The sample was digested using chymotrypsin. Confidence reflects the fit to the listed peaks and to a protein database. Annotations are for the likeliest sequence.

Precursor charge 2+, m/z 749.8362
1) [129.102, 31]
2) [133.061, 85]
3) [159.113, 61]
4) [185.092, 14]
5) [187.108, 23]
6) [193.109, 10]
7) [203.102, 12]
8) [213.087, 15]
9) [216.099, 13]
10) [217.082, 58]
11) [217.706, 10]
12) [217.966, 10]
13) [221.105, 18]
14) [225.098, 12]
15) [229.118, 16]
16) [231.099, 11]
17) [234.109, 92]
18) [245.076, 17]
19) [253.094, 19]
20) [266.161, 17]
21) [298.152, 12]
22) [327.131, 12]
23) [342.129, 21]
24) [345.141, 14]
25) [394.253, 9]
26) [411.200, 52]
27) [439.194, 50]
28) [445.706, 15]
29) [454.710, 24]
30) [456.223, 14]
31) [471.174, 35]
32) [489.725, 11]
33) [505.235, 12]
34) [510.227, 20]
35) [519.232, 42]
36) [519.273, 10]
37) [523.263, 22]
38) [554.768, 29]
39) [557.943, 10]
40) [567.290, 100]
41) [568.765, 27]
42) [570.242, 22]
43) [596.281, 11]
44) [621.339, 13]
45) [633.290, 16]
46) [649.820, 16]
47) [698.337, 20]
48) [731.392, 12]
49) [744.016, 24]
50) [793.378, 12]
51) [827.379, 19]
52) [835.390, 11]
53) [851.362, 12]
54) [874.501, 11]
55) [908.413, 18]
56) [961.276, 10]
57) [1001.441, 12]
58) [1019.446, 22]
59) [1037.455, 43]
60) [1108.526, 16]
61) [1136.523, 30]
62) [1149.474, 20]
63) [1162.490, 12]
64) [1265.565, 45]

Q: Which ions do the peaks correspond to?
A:
y1 133.061
y2 234.109
b2 187.108
b4 439.194
b5 567.290
b7 793.378
b8 908.413
b8++ 454.710
b9 1037.455
b9++ 519.232
b10 1136.523
b10++ 568.765
b11 1265.565
b11++ 633.290
y2-H2O 216.099
y2-NH3 217.082
y3-H2O 345.141
b8-H2O++ 445.706
b9-H2O 1019.446
b9-H2O++ 510.227
a2 159.113
a4 411.200
a10 1108.526
int(ET-CO) 203.102
int(ET-H2O) 213.087
int(DH-CO) 225.098
int(EV) 229.118
int(ET) 231.099
int(ED) 245.076
int(DH) 253.094
int(HK) 266.161
int(PED) 342.129
int(PEDE) 471.174
int(PEDEV) 570.242

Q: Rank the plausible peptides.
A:
- SVDHKPEDEVETN	almost certain

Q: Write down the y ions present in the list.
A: y1 and y2.

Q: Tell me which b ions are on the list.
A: b2, b4, b5, b7, b8, b9, b10 and b11.

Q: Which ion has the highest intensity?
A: The peak at m/z 567.290 is the ion b5, which here means the first 5 residues (SVDHK), charge 1+.